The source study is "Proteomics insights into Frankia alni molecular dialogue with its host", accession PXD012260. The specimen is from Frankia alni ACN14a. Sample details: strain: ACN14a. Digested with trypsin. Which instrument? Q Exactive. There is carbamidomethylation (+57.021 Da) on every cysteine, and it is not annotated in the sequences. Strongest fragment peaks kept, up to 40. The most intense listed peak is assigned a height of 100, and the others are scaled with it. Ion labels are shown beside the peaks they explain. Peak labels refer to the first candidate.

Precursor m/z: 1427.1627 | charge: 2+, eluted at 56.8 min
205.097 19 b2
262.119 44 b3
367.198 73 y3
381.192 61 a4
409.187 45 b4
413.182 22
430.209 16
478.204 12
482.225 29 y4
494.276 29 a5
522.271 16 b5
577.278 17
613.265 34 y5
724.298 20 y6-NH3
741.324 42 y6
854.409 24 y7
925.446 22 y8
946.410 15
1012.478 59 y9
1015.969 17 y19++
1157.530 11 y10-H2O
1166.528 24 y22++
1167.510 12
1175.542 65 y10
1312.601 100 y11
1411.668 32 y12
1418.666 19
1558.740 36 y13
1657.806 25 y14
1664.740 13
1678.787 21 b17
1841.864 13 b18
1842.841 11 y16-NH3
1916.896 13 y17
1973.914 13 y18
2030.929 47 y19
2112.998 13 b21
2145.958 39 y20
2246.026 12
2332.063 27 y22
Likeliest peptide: GFGFISVDGGGSDVFVHYSAIQMDGYK
Certainty: almost certain
Mods: none | Formula: C130H185N31O40S | Matched intensity: 88% | Cleavages seen: 20 of 26 | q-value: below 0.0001 | Species: Frankia alni | Order not fixed by the main ion series: G1-F2, S6-V7, G11-D13, G25-K27